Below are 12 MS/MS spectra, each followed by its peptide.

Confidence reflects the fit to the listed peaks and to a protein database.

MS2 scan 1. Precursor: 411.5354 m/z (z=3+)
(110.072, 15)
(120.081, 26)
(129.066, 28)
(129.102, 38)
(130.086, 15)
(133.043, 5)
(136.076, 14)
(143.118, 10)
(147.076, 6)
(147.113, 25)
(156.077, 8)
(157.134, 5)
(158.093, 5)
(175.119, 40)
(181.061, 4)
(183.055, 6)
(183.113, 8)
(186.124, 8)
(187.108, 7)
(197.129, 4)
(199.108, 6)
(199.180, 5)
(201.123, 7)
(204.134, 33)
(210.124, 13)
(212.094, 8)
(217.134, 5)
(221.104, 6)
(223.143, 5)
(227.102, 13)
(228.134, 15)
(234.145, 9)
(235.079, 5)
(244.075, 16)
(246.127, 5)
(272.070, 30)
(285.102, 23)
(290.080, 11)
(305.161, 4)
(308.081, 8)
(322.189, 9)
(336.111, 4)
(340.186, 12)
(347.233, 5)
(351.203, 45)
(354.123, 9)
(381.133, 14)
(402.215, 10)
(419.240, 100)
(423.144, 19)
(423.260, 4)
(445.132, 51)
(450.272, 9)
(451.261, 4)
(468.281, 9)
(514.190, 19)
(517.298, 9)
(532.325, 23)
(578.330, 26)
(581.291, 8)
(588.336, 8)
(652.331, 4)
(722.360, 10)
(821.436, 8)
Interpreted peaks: 147.11 = y1 +K; 204.13 = y2 +G; 351.20 = y3 +F; 450.27 = y4 +V; 578.33 = y6 +GA; 285.10 = b2 +M[+15.9949]H; 445.13 = b3 +C[+57.0215]; 129.10 = y1-H2O; 130.09 = y1-NH3; 186.12 = y2-H2O; 187.11 = y2-NH3; 221.10 = b2-CH4SO; 381.13 = b3-CH4SO; 228.13 = int(GAV); 110.07 = imm(H); 120.08 = imm(F); 133.04 = imm(C(cam))
Candidate: M[+15.9949]HC[+57.0215]PLGAVFGK
Reliability: near certain, 98%
Other possibilities: none
Modified residues: oxidation on M1 and carbamidomethylation on C3
Calculated monoisotopic mass: 1231.5842 Da
Intensity explained: 39%
Bonds covered: 7 of 10
Order taken from the database: M1-H2, P4-L5, G6-A7

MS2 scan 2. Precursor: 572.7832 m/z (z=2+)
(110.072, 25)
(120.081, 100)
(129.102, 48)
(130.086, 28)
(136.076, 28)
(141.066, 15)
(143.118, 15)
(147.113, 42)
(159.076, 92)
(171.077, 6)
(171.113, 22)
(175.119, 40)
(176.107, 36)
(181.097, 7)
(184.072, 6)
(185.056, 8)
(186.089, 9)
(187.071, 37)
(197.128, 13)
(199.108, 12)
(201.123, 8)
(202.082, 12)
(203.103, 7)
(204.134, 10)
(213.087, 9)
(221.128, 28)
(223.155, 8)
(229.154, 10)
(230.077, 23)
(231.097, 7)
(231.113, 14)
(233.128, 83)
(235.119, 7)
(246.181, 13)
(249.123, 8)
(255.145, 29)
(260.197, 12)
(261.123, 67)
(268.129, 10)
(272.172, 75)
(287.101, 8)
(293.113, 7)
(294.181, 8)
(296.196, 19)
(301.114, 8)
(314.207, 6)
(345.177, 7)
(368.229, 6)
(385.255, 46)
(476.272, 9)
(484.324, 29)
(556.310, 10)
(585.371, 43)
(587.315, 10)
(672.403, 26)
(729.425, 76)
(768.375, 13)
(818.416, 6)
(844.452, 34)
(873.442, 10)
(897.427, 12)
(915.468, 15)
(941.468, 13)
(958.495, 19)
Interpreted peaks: 175.12 = y1 +R; 272.17 = y2 +P; 385.26 = y3 +L; 484.32 = y4 +V; 585.37 = y5 +T; 672.40 = y6 +S; 729.43 = y7 +G; 844.45 = y8 +N[+0.9840]; 958.50 = y9 +N; 187.07 = b2 +DA; 301.11 = b3 +N; 255.15 = y2-NH3; 368.23 = y3-NH3; 941.47 = y9-NH3; 159.08 = a2; 287.10 = int(NN[+0.9840]G); 296.20 = int(TVL-H2O); 314.21 = int(TVL); 345.18 = int(GSTV)
Candidate: DANN[+0.9840]GSTVLPR
Reliability: near certain, 99%
Other possibilities: none
Modified residues: deamidation on N4
Calculated monoisotopic mass: 1143.5520 Da
Intensity explained: 42%
Bonds covered: 9 of 10
Order taken from the database: D1-A2

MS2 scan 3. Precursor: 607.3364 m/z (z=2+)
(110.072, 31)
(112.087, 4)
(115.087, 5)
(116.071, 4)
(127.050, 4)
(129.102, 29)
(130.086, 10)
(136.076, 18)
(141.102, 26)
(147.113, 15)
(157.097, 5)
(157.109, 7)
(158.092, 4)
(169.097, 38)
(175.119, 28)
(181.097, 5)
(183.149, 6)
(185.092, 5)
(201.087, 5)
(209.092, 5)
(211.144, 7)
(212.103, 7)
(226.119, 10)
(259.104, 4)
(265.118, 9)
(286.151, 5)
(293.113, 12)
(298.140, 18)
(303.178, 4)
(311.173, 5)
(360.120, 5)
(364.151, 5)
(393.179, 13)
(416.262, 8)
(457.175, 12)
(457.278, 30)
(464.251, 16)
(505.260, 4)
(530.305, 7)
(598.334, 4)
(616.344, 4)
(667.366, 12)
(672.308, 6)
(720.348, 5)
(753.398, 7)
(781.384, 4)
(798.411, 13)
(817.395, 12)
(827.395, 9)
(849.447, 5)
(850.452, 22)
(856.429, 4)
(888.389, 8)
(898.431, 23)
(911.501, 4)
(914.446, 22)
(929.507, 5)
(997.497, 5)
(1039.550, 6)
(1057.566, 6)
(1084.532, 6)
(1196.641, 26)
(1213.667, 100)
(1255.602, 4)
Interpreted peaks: 175.12 = y1 +R; 303.18 = y2 +Q; 416.26 = y3 +I; 616.34 = y5 +AE; 929.51 = y8 +AIE; 1057.57 = y9 +Q; 598.33 = b5; 798.41 = b7 +AE; 911.50 = b8 +I; 1039.55 = b9 +Q; 157.11 = y1-H2O; 158.09 = y1-NH3; 286.15 = y2-NH3; 781.38 = b7-NH3; 1213.67 = precursor; 112.09 = imm(R-NH3)
Candidate: RQAIEAEIQR
Reliability: very likely, 90%
Other possibilities: none
Modified residues: none
Calculated monoisotopic mass: 1212.6575 Da
Intensity explained: 27%
Bonds covered: 6 of 9
Order taken from the database: A3-E5, A6-E7

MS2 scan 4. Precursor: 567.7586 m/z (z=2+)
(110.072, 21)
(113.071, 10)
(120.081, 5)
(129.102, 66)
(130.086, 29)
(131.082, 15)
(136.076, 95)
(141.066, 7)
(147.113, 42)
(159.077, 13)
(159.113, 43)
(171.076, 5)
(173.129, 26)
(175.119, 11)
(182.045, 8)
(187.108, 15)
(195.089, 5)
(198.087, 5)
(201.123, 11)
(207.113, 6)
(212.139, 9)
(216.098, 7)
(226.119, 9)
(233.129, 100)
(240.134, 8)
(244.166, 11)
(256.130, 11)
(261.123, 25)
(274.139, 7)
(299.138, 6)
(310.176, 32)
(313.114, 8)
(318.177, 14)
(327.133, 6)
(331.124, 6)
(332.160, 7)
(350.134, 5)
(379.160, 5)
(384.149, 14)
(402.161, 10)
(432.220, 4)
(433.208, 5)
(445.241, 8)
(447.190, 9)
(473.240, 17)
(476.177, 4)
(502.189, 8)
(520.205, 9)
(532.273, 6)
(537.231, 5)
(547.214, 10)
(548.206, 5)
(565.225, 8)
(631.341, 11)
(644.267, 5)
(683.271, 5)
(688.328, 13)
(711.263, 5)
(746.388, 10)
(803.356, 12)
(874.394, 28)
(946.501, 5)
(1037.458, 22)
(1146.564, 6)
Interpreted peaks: 147.11 = y1 +K; 310.18 = y2 +Y; 473.24 = y3 +Y; 688.33 = y5 +NT; 803.36 = y6 +D; 874.39 = y7 +A; 1037.46 = y8 +Y; 261.12 = b2 +PY; 332.16 = b3 +A; 447.19 = b4 +D; 129.10 = y1-H2O; 130.09 = y1-NH3; 644.27 = b6-H2O; 233.13 = a2; 198.09 = int(NT-H2O); 216.10 = int(NT); 299.14 = int(YY-CO); 313.11 = int(DNT-H2O); 327.13 = int(YY); 331.12 = int(DNT); 350.13 = int(YAD); 379.16 = int(NTY); 402.16 = int(ADNT); 136.08 = imm(Y)
Candidate: PYADNTYYK
Reliability: near certain, 99%
Other possibilities: none
Modified residues: none
Calculated monoisotopic mass: 1133.5029 Da
Intensity explained: 58%
Bonds covered: 7 of 8
Order taken from the database: N5-T6

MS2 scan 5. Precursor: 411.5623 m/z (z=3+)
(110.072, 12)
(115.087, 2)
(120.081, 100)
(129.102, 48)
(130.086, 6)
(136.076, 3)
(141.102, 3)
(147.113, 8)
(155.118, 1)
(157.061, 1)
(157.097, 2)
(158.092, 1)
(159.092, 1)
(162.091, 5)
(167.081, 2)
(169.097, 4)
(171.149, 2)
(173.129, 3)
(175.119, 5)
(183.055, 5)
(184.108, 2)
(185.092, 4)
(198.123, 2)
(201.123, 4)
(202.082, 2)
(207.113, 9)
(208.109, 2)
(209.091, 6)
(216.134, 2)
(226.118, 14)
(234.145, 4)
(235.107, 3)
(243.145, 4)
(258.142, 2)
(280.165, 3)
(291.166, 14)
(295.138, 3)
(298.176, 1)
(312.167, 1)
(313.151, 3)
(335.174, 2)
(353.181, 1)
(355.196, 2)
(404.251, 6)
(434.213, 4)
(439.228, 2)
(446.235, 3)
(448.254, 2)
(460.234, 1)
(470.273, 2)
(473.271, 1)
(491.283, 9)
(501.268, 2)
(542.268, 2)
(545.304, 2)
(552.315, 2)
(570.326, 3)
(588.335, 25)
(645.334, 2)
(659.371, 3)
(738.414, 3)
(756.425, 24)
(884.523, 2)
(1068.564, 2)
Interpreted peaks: 147.11 = y1 +K; 234.15 = y2 +S; 291.17 = y3 +G; 404.25 = y4 +I; 491.28 = y5 +S; 588.34 = y6 +P; 659.37 = y7 +A; 756.43 = y8 +P; 884.52 = y9 +K; 235.11 = b2 +FS; 645.33 = b6; 129.10 = y1-H2O; 130.09 = y1-NH3; 216.13 = y2-H2O; 473.27 = y5-H2O; 570.33 = y6-H2O; 738.41 = y8-H2O; 207.11 = a2; 141.10 = int(PA-CO); 157.10 = int(PS-CO); 167.08 = int(PS-H2O); 169.10 = int(PA); 173.13 = int(SI-CO); 185.09 = int(PS); 201.12 = int(SI); 202.08 = int(SN); 243.15 = int(NK); 258.14 = int(SIG); 280.17 = int(PSI-H2O); 298.18 = int(PSI); 353.18 = int(PAPS); 355.20 = int(PSIG); 120.08 = imm(F)
Candidate: FSNKPAPSIGSK
Reliability: very likely, 90%
Other possibilities: none
Modified residues: none
Calculated monoisotopic mass: 1231.6561 Da
Intensity explained: 76%
Bonds covered: 10 of 11
Order taken from the database: F1-S2

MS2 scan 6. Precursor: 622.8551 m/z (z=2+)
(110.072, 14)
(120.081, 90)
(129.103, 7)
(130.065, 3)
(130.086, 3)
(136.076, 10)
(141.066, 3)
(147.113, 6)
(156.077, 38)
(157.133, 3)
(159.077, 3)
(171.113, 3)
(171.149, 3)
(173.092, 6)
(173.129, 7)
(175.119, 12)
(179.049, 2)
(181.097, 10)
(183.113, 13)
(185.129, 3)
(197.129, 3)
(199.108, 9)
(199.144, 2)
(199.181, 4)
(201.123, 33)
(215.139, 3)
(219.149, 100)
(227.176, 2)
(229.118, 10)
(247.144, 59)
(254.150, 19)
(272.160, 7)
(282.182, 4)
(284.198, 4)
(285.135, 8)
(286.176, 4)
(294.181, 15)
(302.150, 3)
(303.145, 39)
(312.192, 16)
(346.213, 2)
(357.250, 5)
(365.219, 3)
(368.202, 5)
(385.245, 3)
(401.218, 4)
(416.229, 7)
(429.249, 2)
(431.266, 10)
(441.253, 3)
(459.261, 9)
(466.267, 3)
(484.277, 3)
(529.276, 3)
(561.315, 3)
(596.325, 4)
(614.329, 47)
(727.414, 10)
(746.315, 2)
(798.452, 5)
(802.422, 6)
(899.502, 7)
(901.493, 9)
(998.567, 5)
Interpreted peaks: 156.08 = y1 +H; 303.15 = y2 +F; 416.23 = y3 +I; 614.33 = y5 +PT; 727.41 = y6 +L; 798.45 = y7 +A; 899.50 = y8 +T; 998.57 = y9 +V; 247.14 = b2 +FV; 346.21 = b3 +V; 285.14 = y2-H2O; 596.33 = y5-H2O; 441.25 = y8-H2O++; 429.25 = b4-H2O; 219.15 = a2; 157.13 = int(AL-CO); 171.11 = int(PT-CO); 171.15 = int(VV-CO); 173.09 = int(TA); 173.13 = int(VT-CO); 181.10 = int(PT-H2O); 183.11 = int(VT-H2O); 185.13 = int(AL); 197.13 = int(TI-H2O); 199.11 = int(PT); 199.14 = int(VV); 201.12 = int(VT); 215.14 = int(TI); 254.15 = int(VTA-H2O); 272.16 = int(VTA); 282.18 = int(ALP); 286.18 = int(TAL); 294.18 = int(LPT-H2O); 312.19 = int(LPT); 385.25 = int(VTAL); 459.26 = int(PTIF); 110.07 = imm(H); 120.08 = imm(F)
Candidate: FVVTALPTIFH
Reliability: near certain, 99%
Other possibilities: none
Modified residues: none
Calculated monoisotopic mass: 1243.6965 Da
Intensity explained: 83%
Bonds covered: 8 of 10
Order taken from the database: F1-V2, P7-T8

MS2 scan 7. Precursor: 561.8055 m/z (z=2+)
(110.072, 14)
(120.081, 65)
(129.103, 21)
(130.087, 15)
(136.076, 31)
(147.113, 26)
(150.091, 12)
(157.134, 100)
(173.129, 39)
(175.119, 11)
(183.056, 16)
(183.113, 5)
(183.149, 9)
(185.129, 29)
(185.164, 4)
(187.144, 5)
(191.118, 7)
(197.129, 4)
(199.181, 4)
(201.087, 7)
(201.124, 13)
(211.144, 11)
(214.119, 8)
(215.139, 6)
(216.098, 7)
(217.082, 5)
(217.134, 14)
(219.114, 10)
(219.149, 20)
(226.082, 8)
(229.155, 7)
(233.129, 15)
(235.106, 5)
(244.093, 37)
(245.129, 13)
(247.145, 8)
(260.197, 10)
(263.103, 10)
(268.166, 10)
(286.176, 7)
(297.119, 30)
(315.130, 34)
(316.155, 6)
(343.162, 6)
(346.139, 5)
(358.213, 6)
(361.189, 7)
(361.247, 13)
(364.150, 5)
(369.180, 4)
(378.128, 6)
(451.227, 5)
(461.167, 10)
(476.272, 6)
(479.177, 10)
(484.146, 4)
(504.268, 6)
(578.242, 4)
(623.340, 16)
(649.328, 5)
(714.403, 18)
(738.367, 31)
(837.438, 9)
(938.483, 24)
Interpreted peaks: 147.11 = y1 +K; 260.20 = y2 +I; 361.25 = y3 +T; 476.27 = y4 +D; 623.34 = y5 +F; 738.37 = y6 +D; 837.44 = y7 +V; 938.48 = y8 +T; 185.13 = b2 +AI; 286.18 = b3 +T; 129.10 = y1-H2O; 130.09 = y1-NH3; 268.17 = b3-H2O; 157.13 = a2; 346.14 = int(FDT-H2O); 364.15 = int(FDT); 378.13 = int(DFD); 479.18 = int(DFDT); 120.08 = imm(F)
Candidate: AITVDFDTIK
Reliability: near certain, 99%
Other possibilities: none
Modified residues: none
Calculated monoisotopic mass: 1121.5968 Da
Intensity explained: 44%
Bonds covered: 8 of 9
Order taken from the database: A1-I2

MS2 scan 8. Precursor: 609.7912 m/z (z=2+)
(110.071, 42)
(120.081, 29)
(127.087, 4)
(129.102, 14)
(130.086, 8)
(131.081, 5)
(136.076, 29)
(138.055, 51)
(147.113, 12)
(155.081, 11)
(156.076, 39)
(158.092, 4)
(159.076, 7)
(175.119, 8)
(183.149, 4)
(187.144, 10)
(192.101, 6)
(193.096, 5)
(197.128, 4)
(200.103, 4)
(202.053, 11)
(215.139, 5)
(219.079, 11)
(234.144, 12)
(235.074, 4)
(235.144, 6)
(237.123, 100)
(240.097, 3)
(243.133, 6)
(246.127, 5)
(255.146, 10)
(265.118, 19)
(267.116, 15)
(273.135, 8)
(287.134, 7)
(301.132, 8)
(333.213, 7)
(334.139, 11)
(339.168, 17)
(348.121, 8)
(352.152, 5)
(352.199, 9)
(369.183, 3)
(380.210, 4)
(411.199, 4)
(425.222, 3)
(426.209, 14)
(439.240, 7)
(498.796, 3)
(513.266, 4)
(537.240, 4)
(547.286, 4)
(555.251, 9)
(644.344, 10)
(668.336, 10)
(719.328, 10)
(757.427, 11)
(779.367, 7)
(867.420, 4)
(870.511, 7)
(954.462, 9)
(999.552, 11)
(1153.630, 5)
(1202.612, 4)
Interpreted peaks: 156.08 = y1 +H; 255.15 = y2 +V; 369.18 = y3 +N; 426.21 = y4 +G; 555.25 = y5 +E; 668.34 = y6 +L; 954.46 = y9 +SAQ; 265.12 = b2 +TY; 352.15 = b3 +S; 537.24 = y5-H2O; 779.37 = y7-NH3; 334.14 = b3-H2O; 237.12 = a2; 131.08 = int(SA-CO); 159.08 = int(SA); 200.10 = int(AQ); 215.14 = int(LE-CO); 243.13 = int(LE); 287.13 = int(SAQ); 110.07 = imm(H); 136.08 = imm(Y)
Candidate: TYSAQLEGNVH
Reliability: near certain, 99%
Other possibilities: none
Modified residues: none
Calculated monoisotopic mass: 1217.5677 Da
Intensity explained: 47%
Bonds covered: 8 of 10
Order taken from the database: T1-Y2, A4-Q5

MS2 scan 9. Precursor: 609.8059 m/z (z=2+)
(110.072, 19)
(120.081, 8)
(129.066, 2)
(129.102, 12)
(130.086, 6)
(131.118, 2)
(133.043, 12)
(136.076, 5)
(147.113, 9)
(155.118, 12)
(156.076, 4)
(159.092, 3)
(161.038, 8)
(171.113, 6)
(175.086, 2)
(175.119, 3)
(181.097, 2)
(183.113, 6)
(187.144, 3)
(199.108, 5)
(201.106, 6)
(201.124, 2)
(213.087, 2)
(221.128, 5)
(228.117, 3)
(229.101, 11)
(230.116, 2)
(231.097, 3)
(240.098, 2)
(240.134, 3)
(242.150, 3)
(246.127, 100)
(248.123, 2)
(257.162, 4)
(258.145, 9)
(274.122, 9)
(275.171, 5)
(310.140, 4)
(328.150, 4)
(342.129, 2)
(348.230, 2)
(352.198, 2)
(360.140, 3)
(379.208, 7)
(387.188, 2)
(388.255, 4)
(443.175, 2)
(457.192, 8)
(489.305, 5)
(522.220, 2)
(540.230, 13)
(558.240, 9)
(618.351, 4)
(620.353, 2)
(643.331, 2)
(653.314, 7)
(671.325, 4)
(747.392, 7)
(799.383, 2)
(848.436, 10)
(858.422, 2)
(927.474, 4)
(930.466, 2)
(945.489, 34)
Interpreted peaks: 147.11 = y1 +K; 275.17 = y2 +Q; 388.26 = y3 +I; 489.31 = y4 +T; 618.35 = y5 +E; 747.39 = y6 +E; 848.44 = y7 +T; 945.49 = y8 +P; 274.12 = b2 +C[+57.0215]L; 129.10 = y1-H2O; 130.09 = y1-NH3; 257.16 = y2-H2O; 258.15 = y2-NH3; 927.47 = y8-H2O; 133.04 = a1; 246.13 = a2; 171.11 = int(PT-CO); 181.10 = int(PT-H2O); 199.11 = int(PT); 213.09 = int(TE-H2O); 231.10 = int(TE); 242.15 = int(IQ); 310.14 = int(PTE-H2O); 328.15 = int(PTE); 342.13 = int(TEE-H2O); 360.14 = int(TEE); 457.19 = int(PTEE); 558.24 = int(PTEET); 671.33 = int(PTEETI)
Candidate: C[+57.0215]LPTEETIQK
Reliability: near certain, 99%
Other possibilities: none
Modified residues: carbamidomethylation on C1
Calculated monoisotopic mass: 1217.5962 Da
Intensity explained: 65%
Bonds covered: 8 of 9
Order taken from the database: C1-L2

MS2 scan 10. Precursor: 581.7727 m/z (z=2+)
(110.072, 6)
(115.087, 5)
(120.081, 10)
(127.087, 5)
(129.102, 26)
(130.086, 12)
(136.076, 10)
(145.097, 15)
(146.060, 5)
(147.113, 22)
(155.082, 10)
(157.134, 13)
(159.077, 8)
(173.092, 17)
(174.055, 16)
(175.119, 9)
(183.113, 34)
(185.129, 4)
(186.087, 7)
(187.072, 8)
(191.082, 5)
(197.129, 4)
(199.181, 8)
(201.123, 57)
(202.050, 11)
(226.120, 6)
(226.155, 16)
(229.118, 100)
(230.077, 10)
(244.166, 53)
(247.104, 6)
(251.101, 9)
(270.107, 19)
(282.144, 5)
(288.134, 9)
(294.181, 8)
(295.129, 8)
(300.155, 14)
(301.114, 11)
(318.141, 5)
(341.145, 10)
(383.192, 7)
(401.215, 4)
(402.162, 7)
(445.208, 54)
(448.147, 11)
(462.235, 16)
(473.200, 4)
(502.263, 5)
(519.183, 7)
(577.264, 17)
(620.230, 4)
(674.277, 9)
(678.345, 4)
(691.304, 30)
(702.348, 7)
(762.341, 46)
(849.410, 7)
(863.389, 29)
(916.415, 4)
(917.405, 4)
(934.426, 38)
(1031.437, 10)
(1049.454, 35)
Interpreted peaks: 147.11 = y1 +K; 244.17 = y2 +P; 462.24 = y3 +W[+31.9898]; 577.26 = y4 +D; 691.30 = y5 +N; 762.34 = y6 +A; 863.39 = y7 +T; 934.43 = y8 +A; 1049.45 = y9 +D; 229.12 = b2 +ID; 300.16 = b3 +A; 129.10 = y1-H2O; 130.09 = y1-NH3; 226.16 = y2-H2O; 445.21 = y3-NH3; 674.28 = y5-NH3; 916.42 = y8-H2O; 917.41 = y8-NH3; 1031.44 = y9-H2O; 282.14 = b3-H2O; 383.19 = b4-H2O; 201.12 = a2; 145.10 = int(AT-CO); 155.08 = int(AT-H2O); 159.08 = int(DA-CO); 173.09 = int(AT); 186.09 = int(AN); 187.07 = int(DA); 230.08 = int(ND); 301.11 = int(AND); 402.16 = int(TAND); 448.15 = int(NDW[+31.9898]); 519.18 = int(ANDW[+31.9898])
Candidate: IDATANDW[+31.9898]PK
Reliability: very likely, 90%
Other possibilities: none
Modified residues: dioxidation on W8
Calculated monoisotopic mass: 1161.5302 Da
Intensity explained: 73%
Bonds covered: 9 of 9
Order taken from the database: none

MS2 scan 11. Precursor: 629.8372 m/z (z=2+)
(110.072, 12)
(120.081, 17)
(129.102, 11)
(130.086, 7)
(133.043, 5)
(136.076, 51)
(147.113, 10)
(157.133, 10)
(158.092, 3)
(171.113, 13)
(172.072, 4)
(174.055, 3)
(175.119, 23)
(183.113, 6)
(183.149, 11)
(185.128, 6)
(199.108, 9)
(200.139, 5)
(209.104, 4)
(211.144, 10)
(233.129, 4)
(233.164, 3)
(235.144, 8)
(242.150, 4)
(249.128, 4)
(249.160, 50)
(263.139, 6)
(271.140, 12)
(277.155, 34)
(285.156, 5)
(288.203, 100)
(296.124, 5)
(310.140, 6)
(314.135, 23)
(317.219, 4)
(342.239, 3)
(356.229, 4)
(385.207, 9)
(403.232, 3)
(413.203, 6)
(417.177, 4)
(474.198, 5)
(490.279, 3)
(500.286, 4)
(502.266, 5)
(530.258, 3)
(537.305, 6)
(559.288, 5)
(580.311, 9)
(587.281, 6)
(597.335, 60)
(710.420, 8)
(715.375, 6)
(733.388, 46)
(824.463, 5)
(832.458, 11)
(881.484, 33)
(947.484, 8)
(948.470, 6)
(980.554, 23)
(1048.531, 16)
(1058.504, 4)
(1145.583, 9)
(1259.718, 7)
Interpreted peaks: 147.11 = y1 +K; 317.22 = y3 +GI; 733.39 = y6 +PTW[+31.9898]; 832.46 = y7 +V; 947.48 = y8 +D; 1048.53 = y9 +T; 1145.58 = y10 +P; 211.14 = b2 +IP; 129.10 = y1-H2O; 130.09 = y1-NH3; 715.38 = y6-H2O; 183.15 = a2
Candidate: IPTDVPTW[+31.9898]GIK
Reliability: very likely, 85%
Other possibilities: none
Modified residues: dioxidation on W8
Calculated monoisotopic mass: 1257.6605 Da
Intensity explained: 19%
Bonds covered: 7 of 10
Order taken from the database: P6-W8, G9-I10

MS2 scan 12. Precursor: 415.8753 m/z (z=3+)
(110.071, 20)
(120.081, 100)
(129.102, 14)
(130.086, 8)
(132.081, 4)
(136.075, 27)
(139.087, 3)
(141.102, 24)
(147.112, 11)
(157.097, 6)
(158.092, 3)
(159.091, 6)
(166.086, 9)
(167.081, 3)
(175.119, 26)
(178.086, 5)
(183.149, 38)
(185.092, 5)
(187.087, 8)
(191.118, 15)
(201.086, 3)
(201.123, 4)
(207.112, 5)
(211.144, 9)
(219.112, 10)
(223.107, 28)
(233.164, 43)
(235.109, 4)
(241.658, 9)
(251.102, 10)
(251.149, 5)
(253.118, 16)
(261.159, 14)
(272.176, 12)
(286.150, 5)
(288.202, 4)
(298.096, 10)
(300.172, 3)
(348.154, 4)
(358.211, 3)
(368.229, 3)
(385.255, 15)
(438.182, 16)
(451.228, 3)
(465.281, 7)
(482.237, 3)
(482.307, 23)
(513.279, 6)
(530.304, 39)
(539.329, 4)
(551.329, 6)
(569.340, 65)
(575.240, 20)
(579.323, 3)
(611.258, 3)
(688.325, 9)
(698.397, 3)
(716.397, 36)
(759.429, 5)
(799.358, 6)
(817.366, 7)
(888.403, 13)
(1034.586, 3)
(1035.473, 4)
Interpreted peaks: 147.11 = y1 +K; 438.18 = y3 +C[+57.0215]M; 575.24 = y4 +H; 688.33 = y5 +I; 817.37 = y6 +E; 888.40 = y7 +A; 1035.47 = y8 +F; 211.14 = b2 +PI; 358.21 = b3 +F; 129.10 = y1-H2O; 130.09 = y1-NH3; 799.36 = y6-H2O; 183.15 = a2; 348.15 = int(FAE); 451.23 = int(AEIH); 110.07 = imm(H); 120.08 = imm(F)
Candidate: PIFAEIHC[+57.0215]MK
Reliability: near certain, 99%
Other possibilities: none
Modified residues: carbamidomethylation on C8
Calculated monoisotopic mass: 1244.6046 Da
Intensity explained: 34%
Bonds covered: 7 of 9
Order taken from the database: P1-I2, C8-M9

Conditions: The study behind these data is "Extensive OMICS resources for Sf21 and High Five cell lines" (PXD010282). The study's record names Spodoptera frugiperda and Trichoplusia ni. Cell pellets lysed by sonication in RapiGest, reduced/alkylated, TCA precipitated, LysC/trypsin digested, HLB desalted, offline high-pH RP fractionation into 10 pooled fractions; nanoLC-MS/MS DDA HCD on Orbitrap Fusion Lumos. Protease for the digest: trypsin. Charge deconvolution was applied to those fragments whose charge was readable.